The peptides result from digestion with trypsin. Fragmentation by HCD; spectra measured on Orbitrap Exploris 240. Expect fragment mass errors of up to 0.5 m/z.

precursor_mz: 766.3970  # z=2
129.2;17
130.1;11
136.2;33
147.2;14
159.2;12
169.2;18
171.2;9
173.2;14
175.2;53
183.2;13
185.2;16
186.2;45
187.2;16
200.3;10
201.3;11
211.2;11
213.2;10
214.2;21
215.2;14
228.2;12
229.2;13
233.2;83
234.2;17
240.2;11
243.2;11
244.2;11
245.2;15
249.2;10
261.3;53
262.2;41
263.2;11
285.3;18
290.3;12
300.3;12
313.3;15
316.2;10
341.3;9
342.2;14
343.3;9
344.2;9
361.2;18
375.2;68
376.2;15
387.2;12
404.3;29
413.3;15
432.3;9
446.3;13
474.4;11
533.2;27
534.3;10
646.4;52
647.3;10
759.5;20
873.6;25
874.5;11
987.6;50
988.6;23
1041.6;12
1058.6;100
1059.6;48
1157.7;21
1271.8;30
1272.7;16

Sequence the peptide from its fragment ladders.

For the precursor at m/z 766.3970 in charge state 2+, the neutral mass is 1530.779 Da.

y series (read from the C-terminus; start 19.018, water plus a proton):
y1 175.2: +156.2 = R
y2 290.3: +115.1 = D
y3 404.3: +114.0 = N
y4 533.2: +128.9 = E
y5 646.4: +113.2 = L/I
y6 759.5: +113.1 = L/I
y7 873.6: +114.1 = N
y8 987.6: +114.0 = N
y9 1058.6: +71.0 = A
y10 1157.7: +99.1 = V
y11 1271.8: +114.1 = N
Last y ion to whole peptide (MH+): 260.0 = possibly E + M, or F + L/I, or L/I + M(+15.99), or P + Y (order not shown)

b ladder from the N-terminus, baseline proton = 1.007:
b2 261.3: +260.3 = possibly E + M, or F + L/I, or L/I + M(+15.99), or P + Y (order not shown)
b3 375.2: +113.9 = N
b4 474.4: +99.2 = V

Partial sequence: [260.3]NVANNLLENDR. Any L could be I.

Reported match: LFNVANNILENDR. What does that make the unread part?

The gap of 260.3 is LF, calculated 260.152.
Peptide mass: 1530.779 Da (calculated).

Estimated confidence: 99%
Peak annotations: y9 1058.6, a2 233.2, b3 375.2, b2 261.3, y1 175.2, y5 646.4, y8 987.6, y9+i 1059.6, y11 1271.8, y3 404.3, y4 533.2, y7 873.6, y8+i 988.6, y10 1157.7, y6 759.5, y11+i 1272.7, b3+i 376.2, y9-17 1041.6, y3-17 387.2, y2 290.3, y7+i 874.5, b2-18 243.2, b4 474.4, y4+i 534.3, y5+i 647.3